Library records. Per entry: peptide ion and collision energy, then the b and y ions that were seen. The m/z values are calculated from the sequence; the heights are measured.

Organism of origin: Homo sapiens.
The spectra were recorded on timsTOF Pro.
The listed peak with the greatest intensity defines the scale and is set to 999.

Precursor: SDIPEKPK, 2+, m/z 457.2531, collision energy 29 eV
<pre>
244.1656 [615] = y2+
372.2605 [384] = y3+
598.3559 [999] = y5+
670.3406 [682] = b6+
767.3934 [408] = b7+
</pre>

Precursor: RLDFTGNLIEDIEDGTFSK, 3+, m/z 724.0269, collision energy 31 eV
<pre>
381.2133 [497] = y3+
402.7036 [431] = b7++
459.2456 [606] = b8++
482.2609 [383] = y4+
515.7877 [279] = b9++
532.2878 [544] = b4+
539.2824 [156] = y5+
633.3355 [355] = b5+
637.8224 [635] = b11++
654.3093 [379] = y6+
690.3569 [436] = b6+
694.3644 [511] = b12++
783.3519 [999] = y7+
804.3999 [606] = b7+
896.4360 [260] = y8+
917.4839 [597] = b8+
1011.4630 [544] = y9+
1012.4840 [218] = b18++
1030.5680 [507] = b9+
1140.5055 [497] = y10+
1253.5896 [478] = y11+
1274.6376 [346] = b11+
</pre>

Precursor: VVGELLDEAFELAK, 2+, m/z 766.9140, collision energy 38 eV
<pre>
256.1656 [999] = b3+
385.2082 [774] = b4+
607.3450 [859] = y5+
807.4247 [795] = y7+
855.4458 [118] = b8+
922.4517 [817] = y8+
1035.5356 [935] = y9+
1148.6198 [913] = y10+
</pre>

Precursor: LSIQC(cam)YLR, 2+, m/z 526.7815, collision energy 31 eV
<pre>
201.1234 [69] = b2+
288.2030 [98] = y2+
442.2660 [61] = b4+
451.2664 [58] = y3+
611.2970 [175] = y4+
739.3556 [999] = y5+
852.4396 [274] = y6+
878.4440 [73] = b7+
939.4717 [635] = y7+
</pre>

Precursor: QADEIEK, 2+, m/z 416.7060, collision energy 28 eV
<pre>
276.1554 [870] = y2+
389.2395 [666] = y3+
444.1725 [598] = b4+
518.2820 [553] = y4+
633.3090 [999] = y5+
704.3461 [333] = y6+
</pre>

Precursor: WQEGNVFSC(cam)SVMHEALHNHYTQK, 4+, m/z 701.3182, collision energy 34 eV
<pre>
275.1714 [303] = y2+
315.1452 [176] = b2+
338.6743 [451] = y5++
376.2191 [393] = y3+
444.1878 [43] = b3+
539.2824 [523] = y4+
556.2858 [322] = y9++
615.2521 [300] = b5+
676.3413 [356] = y5+
689.3365 [362] = y11++
714.3206 [244] = b6+
754.8568 [241] = y12++
790.3842 [167] = y6+
804.3910 [374] = y13++
846.3507 [238] = b14++
847.9070 [281] = y14++
861.3890 [232] = b7+
927.4431 [309] = y7+
927.9224 [461] = y15++
948.4210 [210] = b8+
971.4384 [999] = y16++
1040.5272 [575] = y8+
1044.9725 [220] = y17++
1111.5643 [285] = y9+
1240.6069 [121] = y10+
1377.6658 [173] = y11+
</pre>

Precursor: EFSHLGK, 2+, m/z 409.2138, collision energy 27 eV
<pre>
277.1183 [130] = b2+
317.2183 [594] = y3+
454.2773 [258] = y4+
501.2092 [252] = b4+
541.3093 [999] = y5+
671.3148 [521] = b6+
688.3777 [206] = y6+
</pre>